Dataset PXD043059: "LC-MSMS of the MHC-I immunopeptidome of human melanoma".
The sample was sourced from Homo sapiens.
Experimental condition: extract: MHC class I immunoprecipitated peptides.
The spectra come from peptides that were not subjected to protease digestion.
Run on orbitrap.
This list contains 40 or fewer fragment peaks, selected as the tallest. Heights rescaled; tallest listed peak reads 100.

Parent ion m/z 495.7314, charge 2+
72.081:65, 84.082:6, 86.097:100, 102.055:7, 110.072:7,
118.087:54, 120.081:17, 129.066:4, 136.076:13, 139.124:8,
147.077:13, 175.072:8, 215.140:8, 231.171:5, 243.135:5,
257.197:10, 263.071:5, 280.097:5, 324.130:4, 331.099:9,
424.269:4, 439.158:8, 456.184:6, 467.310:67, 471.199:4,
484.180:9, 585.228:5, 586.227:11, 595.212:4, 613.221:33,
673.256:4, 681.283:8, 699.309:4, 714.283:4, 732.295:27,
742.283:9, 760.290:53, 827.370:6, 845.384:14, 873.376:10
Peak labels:
- y(1) +V, 118.09
- y(2) +I, 231.17
- b(2) +SS, 175.07
- b(5) +DGH, 484.18
- b(6) +E, 613.22
- b(7) +F, 760.29
- b(8) +I, 873.38
- b(6)-H2O, 595.21
- b(7)-H2O, 742.28
- a(2), 147.08
- a(5), 456.18
- a(6), 585.23
- a(7), 732.30
- a(8), 845.38
- int(GHE), 324.13
- int(DGHE), 439.16
- int(GHEF), 471.20
- Imm-V, 72.08
- Imm-L/I, 86.10
- Imm-E, 102.06
- Imm-H, 110.07
- Imm-F, 120.08
Peptide matches:
#1 SSDGHEFIV | very high, 99%
Mods: none
Error: +2.8 ppm
Matched intensity: 72%
Protein match: Elongin-C (ELOC, Q15369)
Protein positions: 23-31
Precursor neutral mass: 989.448 Da